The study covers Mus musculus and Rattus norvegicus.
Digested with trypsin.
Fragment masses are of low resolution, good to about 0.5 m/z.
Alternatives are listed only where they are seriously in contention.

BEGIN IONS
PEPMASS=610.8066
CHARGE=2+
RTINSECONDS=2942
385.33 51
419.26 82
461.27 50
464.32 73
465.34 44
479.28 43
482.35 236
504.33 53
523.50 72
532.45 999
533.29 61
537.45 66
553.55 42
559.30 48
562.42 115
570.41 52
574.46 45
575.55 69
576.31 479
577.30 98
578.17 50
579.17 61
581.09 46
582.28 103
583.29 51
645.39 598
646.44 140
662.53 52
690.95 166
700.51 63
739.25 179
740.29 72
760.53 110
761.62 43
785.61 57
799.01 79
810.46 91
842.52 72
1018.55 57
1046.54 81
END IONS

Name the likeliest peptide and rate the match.
(fo)-EFRDYPPLR
Estimated confidence: fairly confident, 85%
Alternative assignments: something unlisted (doubtful, 15%)

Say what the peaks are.
m/z 532.45: y8++
m/z 645.39: y5
m/z 576.31: b4
m/z 482.35: y4
m/z 739.25: b5
m/z 646.44: y5 M+1
m/z 760.53: y6
m/z 577.30: b4 M+1
m/z 1046.54: b8
m/z 464.32: y4-H2O
m/z 740.29: b5 M+1
m/z 1018.55: a8
m/z 385.33: y3
m/z 461.27: b3
m/z 559.30: b4-NH3
m/z 761.62: y6 M+1

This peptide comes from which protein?
Very-long-chain enoyl-CoA reductase (Tecr, Q9CY27, Mus musculus), residues 292 to 300; the same sequence is also encoded elsewhere (other genes: 1).

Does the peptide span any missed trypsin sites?
The chain stayed uncut after R3, which makes 1.

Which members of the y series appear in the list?
y3, y4, y5, y6 and y8.

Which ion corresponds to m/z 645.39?
For m/z 645.39, the assignment is y5: the last 5 residues (YPPLR), charge 1+.